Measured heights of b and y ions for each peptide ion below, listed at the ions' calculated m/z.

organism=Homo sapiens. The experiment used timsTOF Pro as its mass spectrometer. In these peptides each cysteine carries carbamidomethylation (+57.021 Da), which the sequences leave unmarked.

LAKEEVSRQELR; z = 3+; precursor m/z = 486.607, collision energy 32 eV
288.203 : 75 "y2"
417.246 : 32 "y3"
508.778 : 56 "y8 2+"
545.304 : 100 "y4"
573.299 : 69 "y9 2+"
637.347 : 100 "y10 2+"
642.351 : 54 "b11 2+"
672.865 : 42 "y11 2+"

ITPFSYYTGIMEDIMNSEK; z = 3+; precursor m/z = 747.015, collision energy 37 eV
363.187 : 20 "y3"
477.230 : 80 "y4"
546.292 : 53 "b5"
548.736 : 65 "y9 2+"
608.271 : 100 "y5"
709.356 : 18 "b6"
721.355 : 36 "y6"
836.382 : 38 "y7"
872.419 : 6 "b7"
965.424 : 35 "y8"
1012.953 : 53 "y17 2+"
1030.488 : 23 "b9"
1096.465 : 81 "y9"
1143.572 : 16 "b10"

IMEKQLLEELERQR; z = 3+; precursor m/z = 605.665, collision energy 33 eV
415.728 : 64 "y6 2+"
480.249 : 60 "y7 2+"
502.269 : 30 "b4"
536.791 : 51 "y8 2+"
593.333 : 76 "y9 2+"
630.328 : 24 "b5"
701.405 : 46 "y5"
721.410 : 43 "y11 2+"
785.931 : 88 "y12 2+"
851.451 : 100 "y13 2+"
959.490 : 37 "y7"

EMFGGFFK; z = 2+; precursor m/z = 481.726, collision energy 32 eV
294.181 : 100 "y2"
441.250 : 89 "y3"
498.271 : 6 "y4"
555.293 : 33 "y5"
702.361 : 36 "y6"

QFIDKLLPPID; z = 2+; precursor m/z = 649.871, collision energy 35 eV
247.129 : 11 "y2"
344.182 : 19 "y3"
389.218 : 13 "b3"
441.234 : 100 "y4"
504.245 : 20 "b4"
632.340 : 29 "b5"
745.424 : 19 "b6"
795.497 : 14 "y7"
858.508 : 9 "b7"
910.524 : 10 "y8"
955.561 : 12 "b8"
1023.608 : 21 "y9"
1052.614 : 11 "b9"
1170.677 : 16 "y10"

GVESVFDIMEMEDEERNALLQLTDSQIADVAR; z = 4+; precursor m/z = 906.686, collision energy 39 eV
286.140 : 39 "b3"
345.224 : 31 "y3"
373.172 : 30 "b4"
386.719 : 38 "y7 2+"
430.235 : 36 "y8 2+"
460.251 : 17 "y4"
472.240 : 41 "b5"
531.289 : 54 "y5"
538.273 : 31 "y10 2+"
644.373 : 100 "y6"
715.386 : 23 "y13 2+"
734.336 : 19 "b7"
772.431 : 20 "y7"
807.446 : 3 "y15 2+"
847.420 : 18 "b8"
859.463 : 15 "y8"
974.490 : 28 "y9"
978.460 : 18 "b9"
1005.925 : 19 "b17 2+"
1041.443 : 44 "b18 2+"
1075.538 : 54 "y10"
1188.622 : 16 "y11"
1383.136 : 18 "b24 2+"

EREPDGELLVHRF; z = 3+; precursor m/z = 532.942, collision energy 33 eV
322.187 : 71 "y2"
415.194 : 53 "b3"
459.246 : 100 "y3"
512.246 : 72 "b4"
558.315 : 77 "y4"
591.817 : 70 "y10 2+"
627.273 : 43 "b5"
671.399 : 82 "y5"
684.295 : 95 "b6"
734.389 : 90 "y12 2+"
784.483 : 23 "y6"
813.337 : 79 "b7"
926.421 : 45 "b8"
1039.505 : 42 "b9"

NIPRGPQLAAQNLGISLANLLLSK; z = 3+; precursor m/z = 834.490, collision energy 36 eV
460.313 : 63 "y4"
509.793 : 78 "b10 2+"
573.397 : 25 "y5"
621.395 : 40 "y12 2+"
630.844 : 100 "b12 2+"
687.386 : 81 "b13 2+"
687.440 : 50 "y6"
715.897 : 74 "b14 2+"
742.446 : 41 "y14 2+"
758.477 : 50 "y7"
763.421 : 33 "b7"
772.439 : 41 "b15 2+"
777.964 : 51 "y15 2+"
813.483 : 49 "y16 2+"
815.955 : 54 "b16 2+"
871.561 : 36 "y8"
876.505 : 41 "b8"
947.542 : 42 "b9"
958.593 : 46 "y9"
965.037 : 51 "b19 2+"
1018.579 : 40 "b10"
1071.677 : 73 "y10"
1128.699 : 50 "y11"
1134.663 : 70 "b22 2+"
1241.783 : 17 "y12"
1355.826 : 16 "y13"